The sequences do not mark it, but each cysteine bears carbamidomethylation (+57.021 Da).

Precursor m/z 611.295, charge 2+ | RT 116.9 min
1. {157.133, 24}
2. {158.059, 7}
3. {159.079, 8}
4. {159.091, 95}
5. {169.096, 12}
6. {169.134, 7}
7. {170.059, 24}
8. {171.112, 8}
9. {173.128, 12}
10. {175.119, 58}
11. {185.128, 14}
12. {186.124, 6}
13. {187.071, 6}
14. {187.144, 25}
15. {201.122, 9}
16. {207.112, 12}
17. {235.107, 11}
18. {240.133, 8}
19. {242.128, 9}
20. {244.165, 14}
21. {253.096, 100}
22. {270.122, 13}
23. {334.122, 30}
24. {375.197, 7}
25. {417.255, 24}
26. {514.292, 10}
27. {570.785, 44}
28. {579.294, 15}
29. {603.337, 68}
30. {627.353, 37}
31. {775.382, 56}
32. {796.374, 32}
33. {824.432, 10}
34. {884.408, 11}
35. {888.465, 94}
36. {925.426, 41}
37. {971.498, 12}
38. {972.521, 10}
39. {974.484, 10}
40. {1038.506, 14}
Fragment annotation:
| m/z | ion |
|---|---|
| 175.12 | y1 +R |
| 417.26 | y4 +GGK |
| 603.34 | y5 +W |
| 775.38 | y7 +GD |
| 888.47 | y8 +L |
| 334.12 | b2 +WM[Oxidation] |
| 971.50 | y9-CH4SO |
| 270.12 | b2-CH4SO |
| 579.29 | prec-CH4SO++ |
| 171.11 | int(LG) |
| 186.12 | int(GK) |
| 159.09 | imm(W) |
Candidate sequences:
1. WM[Oxidation]LGDWGGKR	99%
Formula: C55H80N16O14S
Theoretical neutral mass: 1220.5761 Da
Order not shown by the fragments: W1-M2, G4-D5, G7-K9

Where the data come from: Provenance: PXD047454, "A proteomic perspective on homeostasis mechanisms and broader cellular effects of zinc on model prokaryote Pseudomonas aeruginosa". The sample was obtained from Pseudomonas aeruginosa PAO1. Experimental condition: material: cells; medium: M9 minimal medium; time: 16 h (mid-log phase). Protease for the digest: trypsin. Instrument | Q Exactive.